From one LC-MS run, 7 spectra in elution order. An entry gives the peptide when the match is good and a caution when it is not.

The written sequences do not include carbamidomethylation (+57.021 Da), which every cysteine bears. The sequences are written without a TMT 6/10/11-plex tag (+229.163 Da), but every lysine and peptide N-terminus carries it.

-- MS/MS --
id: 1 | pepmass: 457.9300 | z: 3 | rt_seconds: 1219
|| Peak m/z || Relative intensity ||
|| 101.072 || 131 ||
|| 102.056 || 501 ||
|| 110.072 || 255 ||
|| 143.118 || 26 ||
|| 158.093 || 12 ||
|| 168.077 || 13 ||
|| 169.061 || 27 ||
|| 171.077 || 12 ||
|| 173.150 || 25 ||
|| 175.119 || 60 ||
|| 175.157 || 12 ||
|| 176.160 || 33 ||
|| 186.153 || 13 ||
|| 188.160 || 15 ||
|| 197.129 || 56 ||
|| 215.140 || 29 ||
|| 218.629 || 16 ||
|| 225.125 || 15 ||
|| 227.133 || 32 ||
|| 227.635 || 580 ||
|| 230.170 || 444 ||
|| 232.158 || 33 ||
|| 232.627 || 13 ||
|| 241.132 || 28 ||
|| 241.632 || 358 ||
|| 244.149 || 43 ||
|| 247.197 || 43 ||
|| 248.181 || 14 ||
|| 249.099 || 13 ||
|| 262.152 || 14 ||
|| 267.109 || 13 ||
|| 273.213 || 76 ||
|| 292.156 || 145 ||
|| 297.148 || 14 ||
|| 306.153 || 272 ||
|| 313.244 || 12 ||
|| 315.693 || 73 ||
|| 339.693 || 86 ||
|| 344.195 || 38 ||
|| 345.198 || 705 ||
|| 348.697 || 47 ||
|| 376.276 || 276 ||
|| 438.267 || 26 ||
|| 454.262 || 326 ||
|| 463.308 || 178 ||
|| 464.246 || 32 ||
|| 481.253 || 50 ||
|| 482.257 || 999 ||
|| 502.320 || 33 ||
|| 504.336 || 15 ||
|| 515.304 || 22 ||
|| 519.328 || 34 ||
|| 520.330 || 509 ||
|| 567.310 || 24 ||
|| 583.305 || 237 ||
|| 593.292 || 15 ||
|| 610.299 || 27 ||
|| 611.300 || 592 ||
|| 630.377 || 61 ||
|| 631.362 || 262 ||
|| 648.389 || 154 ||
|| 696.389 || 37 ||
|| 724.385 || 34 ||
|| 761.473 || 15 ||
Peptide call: DHEIQGSK
Posterior probability: 99%
Modified residues: only the fixed ones; Precursor error: +8.9 ppm; Cleavages seen: 7 of 7; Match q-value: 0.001; Organism: Mus musculus; Peptide ends: one end was not made by the enzyme
Fragment ions:
- 482.257: b2
- 345.198: b1
- 611.300: b3
- 520.330: y3
- 102.056: immonium E
- 230.170: intact tag
- 241.632: b2^2
- 454.262: a2
- 376.276: y1
- 306.153: b3^2
- 631.362: y4-NH3
- 110.072: immonium H
- 583.305: a3
- 463.308: y2
- 648.389: y4
- 101.072: immonium Q
- 315.693: y4-H2O^2
- 630.377: y4-H2O
- 696.389: a4
- 724.385: b4
- 232.158: y2^2
- 502.320: y3-H2O
- 464.246: b2-H2O
- 593.292: b3-H2O
- 761.473: y5
- 297.148: b3-H2O^2
- 267.109: HE internal
- 249.099: HE-H2O internal
- 232.627: b2-H2O^2

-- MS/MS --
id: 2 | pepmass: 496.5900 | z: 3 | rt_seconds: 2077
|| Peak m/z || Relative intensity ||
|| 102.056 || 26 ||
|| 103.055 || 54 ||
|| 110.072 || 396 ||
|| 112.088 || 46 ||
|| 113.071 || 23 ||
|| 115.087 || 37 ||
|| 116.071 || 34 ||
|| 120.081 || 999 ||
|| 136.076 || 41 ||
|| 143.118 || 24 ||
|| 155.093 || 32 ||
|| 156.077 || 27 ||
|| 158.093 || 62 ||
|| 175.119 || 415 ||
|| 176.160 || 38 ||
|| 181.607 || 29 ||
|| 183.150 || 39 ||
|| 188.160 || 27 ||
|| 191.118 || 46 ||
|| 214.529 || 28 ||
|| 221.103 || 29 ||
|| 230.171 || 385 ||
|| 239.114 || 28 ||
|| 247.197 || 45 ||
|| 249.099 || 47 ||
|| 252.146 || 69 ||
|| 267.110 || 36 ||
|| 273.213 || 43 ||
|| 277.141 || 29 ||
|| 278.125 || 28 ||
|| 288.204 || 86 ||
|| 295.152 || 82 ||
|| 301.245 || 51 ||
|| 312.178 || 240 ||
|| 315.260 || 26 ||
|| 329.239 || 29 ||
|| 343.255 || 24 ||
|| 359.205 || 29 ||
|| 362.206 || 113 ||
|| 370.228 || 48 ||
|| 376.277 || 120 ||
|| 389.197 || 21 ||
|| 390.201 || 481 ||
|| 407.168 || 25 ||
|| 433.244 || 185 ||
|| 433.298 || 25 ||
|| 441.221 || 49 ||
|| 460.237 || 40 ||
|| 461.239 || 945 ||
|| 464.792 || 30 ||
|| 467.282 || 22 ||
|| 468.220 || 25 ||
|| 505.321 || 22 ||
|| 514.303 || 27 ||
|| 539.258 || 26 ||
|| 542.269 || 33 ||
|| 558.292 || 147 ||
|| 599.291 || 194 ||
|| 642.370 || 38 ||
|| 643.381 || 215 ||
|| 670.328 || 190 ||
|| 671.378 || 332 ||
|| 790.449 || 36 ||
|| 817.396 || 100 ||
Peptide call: CAPLFAGTEHR
Posterior probability: 90%
Modified residues: only the fixed ones; Precursor error: -4.8 ppm; Cleavages seen: 10 of 10; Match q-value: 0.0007; Organism: Mus musculus
Fragment ions:
- 120.081: immonium F
- 461.239: b2
- 390.201: b1
- 175.119: y1
- 110.072: immonium H
- 230.171: intact tag
- 671.378: b4
- 312.178: y2
- 643.381: a4
- 599.291: y5
- 670.328: y6
- 433.244: a2
- 558.292: b3
- 362.206: a1
- 817.396: y7
- 295.152: y2-NH3
- 158.093: y1-NH3
- 441.221: y3
- 249.099: EH-H2O internal
- 112.088: immonium R-NH3
- 267.110: EH internal
- 542.269: y4
- 239.114: EH-CO internal
- 102.056: immonium E

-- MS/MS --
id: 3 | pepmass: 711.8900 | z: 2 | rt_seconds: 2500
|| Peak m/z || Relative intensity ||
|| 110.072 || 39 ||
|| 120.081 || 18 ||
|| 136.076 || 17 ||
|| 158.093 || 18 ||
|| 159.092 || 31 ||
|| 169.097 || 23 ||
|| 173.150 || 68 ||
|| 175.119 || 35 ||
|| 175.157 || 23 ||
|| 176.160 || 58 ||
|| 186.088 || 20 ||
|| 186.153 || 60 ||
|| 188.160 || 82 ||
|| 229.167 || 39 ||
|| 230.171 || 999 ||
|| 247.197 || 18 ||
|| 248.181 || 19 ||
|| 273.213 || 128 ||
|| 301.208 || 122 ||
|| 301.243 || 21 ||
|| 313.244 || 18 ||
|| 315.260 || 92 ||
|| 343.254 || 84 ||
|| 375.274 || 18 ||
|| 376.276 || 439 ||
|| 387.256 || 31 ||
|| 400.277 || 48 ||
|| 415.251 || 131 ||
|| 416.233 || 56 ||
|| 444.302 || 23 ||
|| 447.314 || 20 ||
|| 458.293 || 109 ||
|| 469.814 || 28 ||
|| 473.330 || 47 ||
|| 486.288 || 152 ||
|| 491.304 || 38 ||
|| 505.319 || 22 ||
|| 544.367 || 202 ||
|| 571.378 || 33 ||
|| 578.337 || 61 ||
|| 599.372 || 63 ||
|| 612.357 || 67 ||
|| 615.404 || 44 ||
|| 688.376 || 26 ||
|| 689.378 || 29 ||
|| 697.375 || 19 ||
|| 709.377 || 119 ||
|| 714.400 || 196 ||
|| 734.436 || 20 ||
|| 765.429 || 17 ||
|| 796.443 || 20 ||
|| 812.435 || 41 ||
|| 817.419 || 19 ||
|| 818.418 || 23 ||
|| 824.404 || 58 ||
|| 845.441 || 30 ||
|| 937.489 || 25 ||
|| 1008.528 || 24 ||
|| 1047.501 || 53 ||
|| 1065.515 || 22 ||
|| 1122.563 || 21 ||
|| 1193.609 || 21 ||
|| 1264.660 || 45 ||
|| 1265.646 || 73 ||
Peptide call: ANAIN[Deamidated]MSDK
Posterior probability: 99%
Modified residues: deamidation on N5; Precursor error: +4.5 ppm; Cleavages seen: 8 of 8; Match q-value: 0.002; Organism: Mus musculus
Fragment ions:
- 230.171: intact tag
- 376.276: y1
- 714.400: b5
- 486.288: b3
- 415.251: b2
- 273.213: a1
- 301.208: b1
- 709.377: y4
- 458.293: a3
- 599.372: b4
- 578.337: y3
- 824.404: y5
- 1047.501: b8
- 491.304: y2
- 571.378: a4
- 387.256: a2
- 845.441: b6
- 937.489: y6
- 1008.528: y7
- 1122.563: y8
- 697.375: b5-NH3

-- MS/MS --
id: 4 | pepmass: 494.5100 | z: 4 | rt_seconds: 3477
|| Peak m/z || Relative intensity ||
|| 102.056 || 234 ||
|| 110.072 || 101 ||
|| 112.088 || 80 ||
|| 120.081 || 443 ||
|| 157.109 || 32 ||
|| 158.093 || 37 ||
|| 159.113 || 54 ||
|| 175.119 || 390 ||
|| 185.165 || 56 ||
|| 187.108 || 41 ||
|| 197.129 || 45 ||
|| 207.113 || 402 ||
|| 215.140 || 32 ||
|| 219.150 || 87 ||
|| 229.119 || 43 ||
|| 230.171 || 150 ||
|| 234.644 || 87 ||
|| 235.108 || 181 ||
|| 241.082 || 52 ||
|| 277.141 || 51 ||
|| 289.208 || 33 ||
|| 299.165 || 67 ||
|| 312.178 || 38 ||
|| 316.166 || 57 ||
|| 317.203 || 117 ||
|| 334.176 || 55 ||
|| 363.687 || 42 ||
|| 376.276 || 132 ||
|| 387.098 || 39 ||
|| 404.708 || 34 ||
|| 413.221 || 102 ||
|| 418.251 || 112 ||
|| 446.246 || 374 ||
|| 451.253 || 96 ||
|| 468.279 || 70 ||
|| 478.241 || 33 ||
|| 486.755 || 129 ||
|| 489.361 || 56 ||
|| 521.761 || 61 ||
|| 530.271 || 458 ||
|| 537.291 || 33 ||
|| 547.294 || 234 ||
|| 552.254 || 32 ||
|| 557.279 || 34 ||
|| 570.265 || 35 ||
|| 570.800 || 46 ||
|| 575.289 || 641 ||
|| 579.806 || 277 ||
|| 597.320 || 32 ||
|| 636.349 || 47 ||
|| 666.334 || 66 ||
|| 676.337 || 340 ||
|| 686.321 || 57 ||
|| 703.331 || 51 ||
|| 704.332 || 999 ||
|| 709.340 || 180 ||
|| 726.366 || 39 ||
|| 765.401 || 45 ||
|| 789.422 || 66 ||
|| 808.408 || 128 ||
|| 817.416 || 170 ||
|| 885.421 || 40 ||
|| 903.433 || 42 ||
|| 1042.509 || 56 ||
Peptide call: SEEEIVSFVEEHRR
Posterior probability: 99%
Modified residues: only the fixed ones; Precursor error: +5.0 ppm; Cleavages seen: 12 of 13; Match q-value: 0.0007; Organism: Mus musculus; Peptide ends: one end was not made by the enzyme
Fragment ions:
- 704.332: b4
- 575.289: b3
- 530.271: y8^2
- 120.081: immonium F
- 207.113: SF-CO internal
- 175.119: y1
- 446.246: b2
- 676.337: a4
- 579.806: y9^2
- 102.056: immonium E
- 547.294: a3
- 235.108: SF internal
- 709.340: y5-NH3
- 817.416: b5
- 230.171: intact tag
- 486.755: y7^2
- 808.408: y6-NH3
- 317.203: b1
- 418.251: a2
- 413.221: y6^2
- 110.072: immonium H
- 451.253: y3-NH3
- 234.644: y3^2
- 112.088: immonium R-NH3
- 468.279: y3
- 299.165: y4^2
- 789.422: a5
- 521.761: y8-NH3^2
- 316.166: VSF-H2O internal
- 686.321: b4-H2O
- 1042.509: y8-NH3
- 334.176: VSF internal
- 159.113: VS-CO internal
- 636.349: y10^2
- 570.800: y9-H2O^2
- 229.119: VE internal
- 363.687: y5^2
- 187.108: VS internal
- 726.366: y5
- 158.093: y1-NH3
- 404.708: y6-NH3^2
- 557.279: b3-H2O
- 289.208: a1
- 478.241: y7-NH3^2
- 597.320: y4
- 157.109: y1-H2O
- 552.254: EEHR internal

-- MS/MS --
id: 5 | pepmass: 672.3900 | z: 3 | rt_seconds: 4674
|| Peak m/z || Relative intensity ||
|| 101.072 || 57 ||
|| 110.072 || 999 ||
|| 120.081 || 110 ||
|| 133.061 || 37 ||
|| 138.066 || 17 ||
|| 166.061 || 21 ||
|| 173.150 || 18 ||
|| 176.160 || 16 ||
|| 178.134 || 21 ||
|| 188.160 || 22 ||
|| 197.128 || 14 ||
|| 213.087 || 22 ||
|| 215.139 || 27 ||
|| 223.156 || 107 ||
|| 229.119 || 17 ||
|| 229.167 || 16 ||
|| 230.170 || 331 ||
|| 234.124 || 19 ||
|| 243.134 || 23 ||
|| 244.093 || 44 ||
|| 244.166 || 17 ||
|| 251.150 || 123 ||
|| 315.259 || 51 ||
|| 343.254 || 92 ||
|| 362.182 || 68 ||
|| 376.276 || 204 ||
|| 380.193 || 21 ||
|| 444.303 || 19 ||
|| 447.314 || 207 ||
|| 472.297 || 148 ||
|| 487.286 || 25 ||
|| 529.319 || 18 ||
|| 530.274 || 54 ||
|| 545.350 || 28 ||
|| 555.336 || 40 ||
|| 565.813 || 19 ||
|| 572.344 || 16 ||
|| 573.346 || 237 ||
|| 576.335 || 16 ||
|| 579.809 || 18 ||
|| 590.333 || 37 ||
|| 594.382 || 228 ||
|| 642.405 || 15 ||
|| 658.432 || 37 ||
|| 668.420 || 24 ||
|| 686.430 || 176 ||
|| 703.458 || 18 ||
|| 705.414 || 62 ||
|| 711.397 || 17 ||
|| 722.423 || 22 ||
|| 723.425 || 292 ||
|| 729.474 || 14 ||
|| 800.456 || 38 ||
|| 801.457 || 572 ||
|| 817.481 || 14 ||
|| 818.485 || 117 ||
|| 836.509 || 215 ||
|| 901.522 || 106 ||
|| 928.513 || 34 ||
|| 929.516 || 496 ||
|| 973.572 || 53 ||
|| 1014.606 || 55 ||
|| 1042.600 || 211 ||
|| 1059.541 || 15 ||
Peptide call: LETIDQLHLEFAK
Posterior probability: 99%
Modified residues: only the fixed ones; Precursor error: -1.1 ppm; Cleavages seen: 12 of 12; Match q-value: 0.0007; Organism: Mus musculus; Peptide ends: one end was not made by the enzyme
Fragment ions:
- 110.072: immonium H
- 801.457: b5
- 929.516: b6
- 230.170: intact tag
- 723.425: y4
- 573.346: b3
- 594.382: y3
- 836.509: y5
- 1042.600: b7
- 447.314: y2
- 376.276: y1
- 686.430: b4
- 472.297: b2
- 251.150: LH internal
- 120.081: immonium F
- 223.156: LH-CO internal
- 901.522: a6
- 343.254: b1
- 362.182: HLE-H2O internal
- 705.414: y4-H2O
- 101.072: immonium Q
- 1014.606: a7
- 973.572: y6
- 315.259: a1
- 244.093: DQ internal
- 555.336: b3-H2O
- 590.333: b8^2
- 658.432: a4
- 545.350: a3
- 215.139: TI internal
- 487.286: y6^2
- 668.420: b4-H2O
- 243.134: LE internal
- 380.193: HLE internal
- 444.303: a2
- 711.397: b10^2
- 229.119: ID internal
- 197.128: TI-H2O internal

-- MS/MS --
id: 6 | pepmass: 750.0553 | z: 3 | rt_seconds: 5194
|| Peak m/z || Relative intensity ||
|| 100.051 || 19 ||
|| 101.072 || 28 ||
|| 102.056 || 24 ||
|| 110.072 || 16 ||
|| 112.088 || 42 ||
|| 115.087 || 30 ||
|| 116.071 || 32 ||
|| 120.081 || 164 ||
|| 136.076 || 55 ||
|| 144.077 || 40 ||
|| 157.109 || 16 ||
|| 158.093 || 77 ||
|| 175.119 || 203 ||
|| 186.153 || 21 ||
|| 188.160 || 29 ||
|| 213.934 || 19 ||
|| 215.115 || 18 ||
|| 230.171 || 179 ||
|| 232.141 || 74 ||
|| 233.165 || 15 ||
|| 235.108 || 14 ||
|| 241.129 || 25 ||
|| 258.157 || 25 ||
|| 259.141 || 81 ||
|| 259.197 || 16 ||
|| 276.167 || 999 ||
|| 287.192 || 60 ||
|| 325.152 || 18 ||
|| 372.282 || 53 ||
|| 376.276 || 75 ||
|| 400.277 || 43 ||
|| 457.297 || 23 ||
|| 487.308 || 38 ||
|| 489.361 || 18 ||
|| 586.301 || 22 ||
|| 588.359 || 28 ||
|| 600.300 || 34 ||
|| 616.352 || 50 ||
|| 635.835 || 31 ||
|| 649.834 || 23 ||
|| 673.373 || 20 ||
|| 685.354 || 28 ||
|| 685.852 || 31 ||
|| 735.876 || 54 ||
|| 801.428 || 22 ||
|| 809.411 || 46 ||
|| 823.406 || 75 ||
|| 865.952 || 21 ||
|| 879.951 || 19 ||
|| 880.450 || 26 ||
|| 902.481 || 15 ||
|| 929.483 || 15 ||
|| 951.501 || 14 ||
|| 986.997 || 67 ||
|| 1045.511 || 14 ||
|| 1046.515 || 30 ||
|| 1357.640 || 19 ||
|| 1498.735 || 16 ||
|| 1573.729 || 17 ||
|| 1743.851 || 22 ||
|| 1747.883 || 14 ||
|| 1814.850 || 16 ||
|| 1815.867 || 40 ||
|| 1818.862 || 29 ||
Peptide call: no peptide assigned

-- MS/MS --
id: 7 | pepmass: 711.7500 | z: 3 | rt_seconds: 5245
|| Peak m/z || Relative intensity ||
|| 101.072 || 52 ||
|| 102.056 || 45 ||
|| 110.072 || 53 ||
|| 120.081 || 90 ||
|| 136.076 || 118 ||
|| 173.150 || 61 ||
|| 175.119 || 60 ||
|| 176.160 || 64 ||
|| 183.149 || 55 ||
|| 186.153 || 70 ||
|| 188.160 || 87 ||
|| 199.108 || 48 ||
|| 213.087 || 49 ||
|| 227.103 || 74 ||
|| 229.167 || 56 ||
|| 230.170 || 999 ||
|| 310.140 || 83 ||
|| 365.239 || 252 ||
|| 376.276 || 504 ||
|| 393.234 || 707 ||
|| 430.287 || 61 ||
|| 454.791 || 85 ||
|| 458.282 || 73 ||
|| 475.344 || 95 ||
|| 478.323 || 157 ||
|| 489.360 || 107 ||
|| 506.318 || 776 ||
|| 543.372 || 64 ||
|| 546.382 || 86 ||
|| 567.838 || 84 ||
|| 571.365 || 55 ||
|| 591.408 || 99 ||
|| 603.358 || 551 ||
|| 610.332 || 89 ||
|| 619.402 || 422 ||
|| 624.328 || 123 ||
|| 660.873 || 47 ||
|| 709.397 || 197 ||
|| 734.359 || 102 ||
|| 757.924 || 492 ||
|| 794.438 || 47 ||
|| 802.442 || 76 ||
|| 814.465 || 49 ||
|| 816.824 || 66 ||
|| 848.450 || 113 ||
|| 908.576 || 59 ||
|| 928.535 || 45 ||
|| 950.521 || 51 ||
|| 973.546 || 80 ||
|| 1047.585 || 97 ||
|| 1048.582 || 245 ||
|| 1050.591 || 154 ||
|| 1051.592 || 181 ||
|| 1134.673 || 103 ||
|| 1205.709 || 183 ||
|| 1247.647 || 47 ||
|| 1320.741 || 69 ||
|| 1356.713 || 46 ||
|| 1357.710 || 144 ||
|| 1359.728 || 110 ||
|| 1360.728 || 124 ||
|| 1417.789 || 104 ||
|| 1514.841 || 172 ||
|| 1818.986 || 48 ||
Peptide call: YLLPPDAPELVQAVK and a sodium ion in place of a proton (+21.982 Da), position not fixed by the fragments
Posterior probability: 90%
Fragment ions:
- 230.170: intact tag
- 506.318: b2
- 393.234: b1
- 603.358: y9^2
- 376.276: y1
- 757.924: y12^2
- 619.402: b3
- 365.239: a1
- 709.397: y11^2
- 1205.709: y9
- 1514.841: y12
- 478.323: a2
- 1360.728: b10
- 136.076: immonium Y
- 1417.789: y11
- 1134.673: y8
- 591.408: a3
- 475.344: y2
- 546.382: y3
- 567.838: y8^2
- 310.140: PPD internal
- 1320.741: y10
- 101.072: immonium Q
- 213.087: PD internal
- 814.465: y13^2
- 660.873: y10^2
- 1247.647: b9
- 928.535: b6

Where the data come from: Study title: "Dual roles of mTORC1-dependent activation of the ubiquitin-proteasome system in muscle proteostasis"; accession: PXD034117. The sample was prepared from Mus musculus. The sample: material: skeletal muscle. The peptides come from proteins digested with trypsin. Instrument used: Q Exactive HF.